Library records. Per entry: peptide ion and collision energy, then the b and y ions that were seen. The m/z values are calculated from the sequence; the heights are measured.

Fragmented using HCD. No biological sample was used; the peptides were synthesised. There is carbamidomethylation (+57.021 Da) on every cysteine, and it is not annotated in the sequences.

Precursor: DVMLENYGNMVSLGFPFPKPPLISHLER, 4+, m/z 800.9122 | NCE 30
175.119 11 y1+
215.103 65 b2+
304.162 2 y2+
321.172 1 y5++
346.143 61 b3+
417.246 3 y3+
429.591 1 y11+++
459.227 16 b4+
482.782 4 y8++
510.965 8 y13+++
531.309 78 y9++
554.305 4 y4+
559.987 3 y14+++
588.270 9 b5+
595.356 3 y10++
616.689 1 y16+++
641.337 13 y5+
643.883 34 y11++
645.700 1 y17+++
702.313 4 b6+
717.417 9 y12++
754.421 4 y6+
765.943 71 y13++
779.424 2 y21+++
839.477 16 y14++
865.376 9 b7+
867.988 59 y15++
924.530 21 y16++
964.557 10 y8+
968.046 100 y17++
1017.580 37 y18++
1036.440 6 b9+
1061.610 68 y9+
1083.101 12 y19++
1167.481 7 b10+
1189.705 4 y10+
1250.164 5 y22++
1286.758 21 y11+
1307.186 3 y23++
1433.826 3 y12+
1530.879 11 y13+

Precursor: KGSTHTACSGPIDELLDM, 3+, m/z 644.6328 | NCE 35
137.081 1 b3++
150.058 89 y1+
186.124 38 b2+
256.135 5 b5++
265.085 93 y2+
273.156 2 b3+
378.169 7 y3+
422.193 2 b8++
465.709 1 b9++
494.219 34 b10++
511.262 8 b5+
542.746 32 b11++
599.288 37 b12++
612.310 7 b6+
656.801 100 b13++
683.347 9 b7+
721.322 94 b14++
777.865 20 b15++
834.406 2 b16++
843.378 8 b8+
930.410 4 b9+
987.431 16 b10+
1197.568 4 b12+
1312.595 2 b13+

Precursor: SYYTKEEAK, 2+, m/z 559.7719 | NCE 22
147.113 16 y1+
218.150 73 y2+
251.103 50 b2+
302.669 1 y5++
347.193 7 y3+
414.166 17 b3+
434.724 100 y7++
476.235 12 y4+
486.719 1 b8++
515.214 8 b4+
516.256 22 y8++
604.330 15 y5+
643.309 3 b5+
705.378 46 y6+
772.351 6 b6+
868.441 81 y7+
901.394 49 b7+
972.431 12 b8+

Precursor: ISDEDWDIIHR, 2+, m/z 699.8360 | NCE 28
175.119 32 y1+
201.123 24 b2+
312.178 46 y2+
316.150 13 b3+
420.230 4 y6++
425.262 47 y3+
445.193 9 b4+
477.743 5 y7++
538.346 36 y4+
542.265 16 y8++
560.220 18 b5+
599.778 51 y9++
643.294 100 y10++
653.373 52 y5+
746.299 6 b6+
839.452 60 y6+
861.326 17 b7+
954.479 47 y7+
974.410 11 b8+
1083.522 26 y8+
1087.494 4 b9+
1198.549 49 y9+
1224.553 11 b10+
1285.581 49 y10+

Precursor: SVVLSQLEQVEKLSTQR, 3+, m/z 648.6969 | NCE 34
175.119 15 y1+
187.108 81 b2+
286.176 43 b3+
303.178 3 y2+
366.722 3 y6++
399.260 3 b4+
404.225 8 y3+
491.257 29 y4+
544.807 7 y9++
604.341 24 y5+
609.328 15 y10++
665.870 30 y11++
727.417 2 b13++
729.899 11 y12++
732.436 20 y6+
773.415 100 y13++
821.457 8 b15++
829.957 59 y14++
861.479 38 y7+
879.491 43 y15++
960.547 24 y8+
1088.606 25 y9+
1217.648 26 y10+
1330.733 12 y11+

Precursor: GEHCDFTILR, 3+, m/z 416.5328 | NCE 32
175.119 48 y1+
187.071 2 b2+
201.147 3 y3++
288.203 86 y2+
300.098 2 b5++
324.130 16 b3+
401.287 100 y3+
484.161 6 b4+
502.335 78 y4+
599.188 38 b5+
649.403 6 y5+
746.256 13 b6+